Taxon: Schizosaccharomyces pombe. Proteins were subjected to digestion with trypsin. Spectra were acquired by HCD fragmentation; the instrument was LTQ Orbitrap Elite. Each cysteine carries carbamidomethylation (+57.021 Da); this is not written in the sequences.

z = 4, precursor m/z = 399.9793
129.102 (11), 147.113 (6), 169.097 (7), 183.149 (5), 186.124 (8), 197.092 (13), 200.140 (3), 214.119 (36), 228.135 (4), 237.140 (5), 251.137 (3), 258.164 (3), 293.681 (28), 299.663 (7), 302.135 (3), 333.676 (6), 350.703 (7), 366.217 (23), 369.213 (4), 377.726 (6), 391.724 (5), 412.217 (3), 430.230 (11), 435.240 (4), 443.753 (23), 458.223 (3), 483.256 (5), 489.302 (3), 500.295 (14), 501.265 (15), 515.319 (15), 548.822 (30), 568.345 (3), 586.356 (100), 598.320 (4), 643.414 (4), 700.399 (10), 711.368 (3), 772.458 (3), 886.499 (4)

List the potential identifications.
#1 AKTEAPLNEKPATVK | 0.99

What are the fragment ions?
y10++: 548.822
y8++: 443.753
y10+++: 366.217
y5+: 515.319
b5+: 501.265
y9++: 500.295
b4+: 430.230
y1-H2O+: 129.102
int AP: 169.097
b6++: 299.663
y1+: 147.113
y7-H2O++: 377.726
b5-H2O+: 483.256
int PATV: 369.213
y8-NH3++: 435.240
y8+: 886.499
b6+: 598.320
y6+: 643.414
int LN: 228.135
y5++: 258.164
b2+: 200.140
y7+: 772.458
int TEA: 302.135
b5++: 251.137
b4-H2O+: 412.217

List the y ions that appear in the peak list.
y1, y5, y6, y7, y8, y9 and y10.

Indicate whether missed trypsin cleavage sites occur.
The chain stayed uncut after K2, which makes 1.

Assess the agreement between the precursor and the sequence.
Error -0.1 ppm vs. calculated m/z 399.9793.